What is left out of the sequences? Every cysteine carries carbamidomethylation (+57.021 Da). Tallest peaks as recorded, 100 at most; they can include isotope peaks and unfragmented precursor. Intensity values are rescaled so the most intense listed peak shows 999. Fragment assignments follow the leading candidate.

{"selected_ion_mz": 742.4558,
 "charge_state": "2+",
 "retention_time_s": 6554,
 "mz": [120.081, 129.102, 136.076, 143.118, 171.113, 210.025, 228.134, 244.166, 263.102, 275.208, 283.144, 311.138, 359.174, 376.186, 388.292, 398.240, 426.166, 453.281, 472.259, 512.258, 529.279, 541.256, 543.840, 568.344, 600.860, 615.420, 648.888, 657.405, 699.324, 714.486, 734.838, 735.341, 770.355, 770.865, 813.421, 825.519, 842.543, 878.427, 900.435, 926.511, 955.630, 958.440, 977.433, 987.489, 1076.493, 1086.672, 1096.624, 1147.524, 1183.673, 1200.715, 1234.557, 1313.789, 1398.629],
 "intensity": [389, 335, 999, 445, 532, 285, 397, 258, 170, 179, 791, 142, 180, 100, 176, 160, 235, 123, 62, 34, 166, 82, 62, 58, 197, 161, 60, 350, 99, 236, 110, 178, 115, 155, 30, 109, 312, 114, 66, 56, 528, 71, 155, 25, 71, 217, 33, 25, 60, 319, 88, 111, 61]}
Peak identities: {"275.208": "y2 +KK", "388.292": "y3 +L", "615.420": "y5 +NI", "714.486": "y6 +V", "842.543": "y7 +Q", "955.630": "y8 +L", "1086.672": "y9 +M", "543.840": "y9++", "1200.715": "y10 +N", "600.860": "y10++", "1313.789": "y11 +I", "657.405": "y11++", "171.113": "b2 +AV", "398.240": "b4 +IN", "529.279": "b5 +M", "1096.624": "b10", "129.102": "y1-H2O", "825.519": "y7-NH3", "648.888": "y11-NH3++", "512.258": "b5-NH3", "143.118": "a2", "228.134": "int(IN)", "359.174": "int(INM)", "472.259": "int(INML)"}
Peptide call: AVINMLQVNILKK (0.99)
Modifications: none; Calculated monoisotopic mass: 1482.8956 Da; Mass error: +1.0 ppm; Explained intensity: 51%; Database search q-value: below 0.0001; Protein: Vitellogenin-6 (vit-6, P18948); Residues: 151-163; Organism: Caenorhabditis elegans; Precursor neutral mass: 1482.897 Da; Residues the ladder does not order: A1-V2, N9-I10
Likely also present: YFDFLAAYSAVNQGHCHPK (3+, m/z 742.35): y2 244.166, b2 311.138, b3 426.166, y4 541.256, y6 735.341, y8 977.433

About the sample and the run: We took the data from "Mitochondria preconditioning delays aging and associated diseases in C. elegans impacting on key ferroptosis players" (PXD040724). Material from Caenorhabditis elegans was analysed. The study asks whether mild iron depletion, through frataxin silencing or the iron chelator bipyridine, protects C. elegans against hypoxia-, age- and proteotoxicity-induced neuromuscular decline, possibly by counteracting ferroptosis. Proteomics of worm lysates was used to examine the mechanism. Sample conditions: material: whole worms; extract: tryptic digest of worm lysate. The sample was digested using trypsin. Instrument = Q Exactive.